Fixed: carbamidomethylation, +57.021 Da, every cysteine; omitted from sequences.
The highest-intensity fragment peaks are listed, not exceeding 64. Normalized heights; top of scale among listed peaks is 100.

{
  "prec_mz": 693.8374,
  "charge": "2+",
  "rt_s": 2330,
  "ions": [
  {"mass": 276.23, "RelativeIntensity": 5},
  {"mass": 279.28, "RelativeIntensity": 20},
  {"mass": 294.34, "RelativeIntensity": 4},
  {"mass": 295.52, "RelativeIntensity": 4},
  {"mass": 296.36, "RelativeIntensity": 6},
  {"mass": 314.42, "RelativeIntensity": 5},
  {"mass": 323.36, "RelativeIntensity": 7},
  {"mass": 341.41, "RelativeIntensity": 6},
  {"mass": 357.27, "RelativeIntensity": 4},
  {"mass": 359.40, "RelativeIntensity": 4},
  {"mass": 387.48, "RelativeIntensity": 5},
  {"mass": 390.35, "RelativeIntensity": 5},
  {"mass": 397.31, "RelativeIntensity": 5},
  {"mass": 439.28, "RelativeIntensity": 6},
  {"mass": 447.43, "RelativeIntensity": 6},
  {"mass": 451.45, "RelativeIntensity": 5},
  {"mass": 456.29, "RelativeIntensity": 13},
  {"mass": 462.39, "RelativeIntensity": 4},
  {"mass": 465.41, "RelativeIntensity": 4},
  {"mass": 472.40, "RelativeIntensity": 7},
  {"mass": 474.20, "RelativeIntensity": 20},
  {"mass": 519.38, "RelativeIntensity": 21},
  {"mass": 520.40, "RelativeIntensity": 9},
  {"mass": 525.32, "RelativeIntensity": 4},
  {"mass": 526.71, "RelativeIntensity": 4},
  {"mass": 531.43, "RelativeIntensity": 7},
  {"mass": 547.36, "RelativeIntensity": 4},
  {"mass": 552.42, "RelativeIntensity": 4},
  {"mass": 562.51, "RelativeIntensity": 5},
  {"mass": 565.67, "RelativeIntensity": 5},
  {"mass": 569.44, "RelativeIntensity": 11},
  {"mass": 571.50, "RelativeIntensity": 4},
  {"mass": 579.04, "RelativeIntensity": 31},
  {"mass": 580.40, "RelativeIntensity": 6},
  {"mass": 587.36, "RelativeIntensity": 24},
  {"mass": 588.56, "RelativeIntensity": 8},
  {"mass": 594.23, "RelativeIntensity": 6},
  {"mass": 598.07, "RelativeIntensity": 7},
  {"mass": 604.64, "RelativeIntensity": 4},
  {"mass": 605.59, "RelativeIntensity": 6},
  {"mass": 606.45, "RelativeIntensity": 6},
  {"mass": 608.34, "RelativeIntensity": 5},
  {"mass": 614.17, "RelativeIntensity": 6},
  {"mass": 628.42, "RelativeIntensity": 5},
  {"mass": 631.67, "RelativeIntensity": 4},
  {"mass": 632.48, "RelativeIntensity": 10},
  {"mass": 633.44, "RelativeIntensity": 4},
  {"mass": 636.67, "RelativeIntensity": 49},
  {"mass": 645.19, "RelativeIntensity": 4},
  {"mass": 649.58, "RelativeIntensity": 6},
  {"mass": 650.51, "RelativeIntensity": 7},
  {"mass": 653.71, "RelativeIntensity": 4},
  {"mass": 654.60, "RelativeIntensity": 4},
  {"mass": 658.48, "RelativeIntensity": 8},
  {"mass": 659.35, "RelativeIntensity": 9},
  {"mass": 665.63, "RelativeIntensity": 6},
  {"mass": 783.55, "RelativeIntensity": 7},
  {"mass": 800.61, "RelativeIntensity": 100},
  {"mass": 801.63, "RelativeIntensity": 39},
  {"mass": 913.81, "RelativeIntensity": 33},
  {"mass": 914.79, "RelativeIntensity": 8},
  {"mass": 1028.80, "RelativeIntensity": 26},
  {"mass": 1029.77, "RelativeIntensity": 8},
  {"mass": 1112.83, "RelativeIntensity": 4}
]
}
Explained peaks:
- 800.61: y8
- 636.67: y12^2+
- 801.63: y8 iso1
- 913.81: y9
- 579.04: y11^2+
- 1028.80: y10
- 587.36: b5
- 519.38: y5
- 474.20: b4
- 456.29: b4-H2O
- 569.44: b5-H2O
- 632.48: y6
- 520.40: y5 iso1
- 914.79: y9 iso1
- 1029.77: y10 iso1
- 588.56: b5 iso1
- 783.55: y8-NH3
- 341.41: b3-H2O
- 276.23: y2
- 359.40: b3
- 633.44: y6 iso1
- 462.39: y4
Best match: DDKDLPALGGEEK
Confidence: near certain
Modifications: none | Formula: C58H95N15O24 | Calculated monoisotopic mass: 1385.6674 Da | Mass error: -5.2 ppm | Share of listed intensity explained: 65% | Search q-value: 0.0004 | Protein match: LP18708p (nocte, Q9W2U7) | Protein positions: 1267-1279

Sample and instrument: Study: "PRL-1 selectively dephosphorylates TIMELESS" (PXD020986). This one is from Drosophila melanogaster. S2 cells transfected with kinases, tagged TIM/PER and PRL-1 or PRL-1 dsRNA; copper induction, MG132 and cycloheximide; immunoprecipitation, SDS-PAGE band excision, in-gel digestion; LTQ Orbitrap Elite phosphosite identification (Proteome Discoverer msf results). The sample: strain: S2; material: cells, immunoprecipitated gel band. Digestion protease: trypsin. MS2 spectra: CID, acquired on LTQ Orbitrap Elite. Expect fragment mass errors of up to 0.5 m/z.